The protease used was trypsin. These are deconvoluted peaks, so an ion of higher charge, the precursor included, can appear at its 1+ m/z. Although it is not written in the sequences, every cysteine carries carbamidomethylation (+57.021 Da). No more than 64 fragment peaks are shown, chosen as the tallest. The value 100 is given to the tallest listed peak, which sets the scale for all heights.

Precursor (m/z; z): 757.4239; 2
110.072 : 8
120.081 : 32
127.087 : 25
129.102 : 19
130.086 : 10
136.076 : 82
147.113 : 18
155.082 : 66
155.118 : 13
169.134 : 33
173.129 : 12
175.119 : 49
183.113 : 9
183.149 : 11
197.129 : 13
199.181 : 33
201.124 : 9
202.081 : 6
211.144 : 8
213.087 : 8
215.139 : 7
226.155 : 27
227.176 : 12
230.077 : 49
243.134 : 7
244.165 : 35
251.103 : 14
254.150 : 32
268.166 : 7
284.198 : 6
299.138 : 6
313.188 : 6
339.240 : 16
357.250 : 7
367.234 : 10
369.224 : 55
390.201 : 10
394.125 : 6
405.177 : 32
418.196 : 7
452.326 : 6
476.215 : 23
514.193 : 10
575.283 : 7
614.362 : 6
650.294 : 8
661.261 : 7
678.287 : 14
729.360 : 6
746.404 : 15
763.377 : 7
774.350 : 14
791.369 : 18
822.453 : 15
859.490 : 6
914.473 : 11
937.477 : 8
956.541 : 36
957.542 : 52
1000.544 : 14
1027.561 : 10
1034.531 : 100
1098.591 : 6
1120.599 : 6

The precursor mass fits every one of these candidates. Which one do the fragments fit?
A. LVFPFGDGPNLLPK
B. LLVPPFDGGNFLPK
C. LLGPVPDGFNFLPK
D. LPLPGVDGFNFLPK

Answer: C
Count of matched b and y ions: 3 for A, 4 for B, 8 for C and 6 for D.

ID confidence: 0.99
Fragment annotation: 1034.531 y(9), 244.165 y(2), 199.181 a(2), 254.150 internal GPV, 120.081 imm F, 226.155 y(2)-18, 129.102 y(1)-18, 147.113 y(1), 339.240 y(3)-18, 822.453 y(7), 678.287 internal PDGFNF, 227.176 b(2), 367.234 internal LGPV, 130.086 y(1)-17, 937.477 y(8), 268.166 internal LGP, 357.250 y(3), 284.198 b(3)